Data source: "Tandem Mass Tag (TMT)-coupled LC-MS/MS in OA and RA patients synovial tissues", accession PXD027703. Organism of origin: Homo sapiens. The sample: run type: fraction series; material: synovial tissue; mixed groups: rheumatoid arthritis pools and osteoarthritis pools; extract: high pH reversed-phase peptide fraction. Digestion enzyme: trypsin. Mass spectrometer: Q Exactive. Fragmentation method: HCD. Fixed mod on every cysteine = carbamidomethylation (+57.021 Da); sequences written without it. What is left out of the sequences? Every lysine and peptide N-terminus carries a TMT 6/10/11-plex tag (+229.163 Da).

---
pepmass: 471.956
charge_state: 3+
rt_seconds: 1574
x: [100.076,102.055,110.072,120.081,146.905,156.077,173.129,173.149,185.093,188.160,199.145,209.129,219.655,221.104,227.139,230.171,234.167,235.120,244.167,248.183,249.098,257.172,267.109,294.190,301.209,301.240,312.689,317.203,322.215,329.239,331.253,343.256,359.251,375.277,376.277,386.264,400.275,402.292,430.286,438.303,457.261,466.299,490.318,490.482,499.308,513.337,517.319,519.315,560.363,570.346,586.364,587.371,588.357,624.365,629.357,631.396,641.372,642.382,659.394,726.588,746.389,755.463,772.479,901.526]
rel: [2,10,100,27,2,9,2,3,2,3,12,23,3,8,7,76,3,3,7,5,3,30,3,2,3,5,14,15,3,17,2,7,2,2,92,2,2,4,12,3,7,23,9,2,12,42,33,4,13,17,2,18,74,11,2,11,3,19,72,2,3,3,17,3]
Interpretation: SISAALEHK
Match confidence: secure, 99%
Chemical formula: C57[13C]8H110N14[15N]2O18
Monoisotopic mass: 1412.8393 Da
Bond coverage: 8 of 8
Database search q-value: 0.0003
Protein match: Apolipoprotein B-100 (APOB, P04114)
Protein positions: 1959-1967
Precursor neutral mass: 1412.846 Da
Stretches of unproven order: none
Peak labels: 376.277 y(1), 513.337 y(2), 257.172 y(2)++, 642.382 y(3), 755.463 y(4), 317.203 b(1), 430.286 b(2), 517.319 b(3), 588.357 b(4), 659.394 b(5), 772.479 b(6), 901.526 b(7), 359.251 y(1)-NH3, 624.365 y(3)-H2O, 312.689 y(3)-H2O++, 499.308 b(3)-H2O, 570.346 b(4)-H2O, 402.292 a(2), 560.363 a(4), 631.396 a(5), 249.098 int(EH-H2O), 267.109 int(EH), 102.055 imm(E), 110.072 imm(H), 230.171 intact tag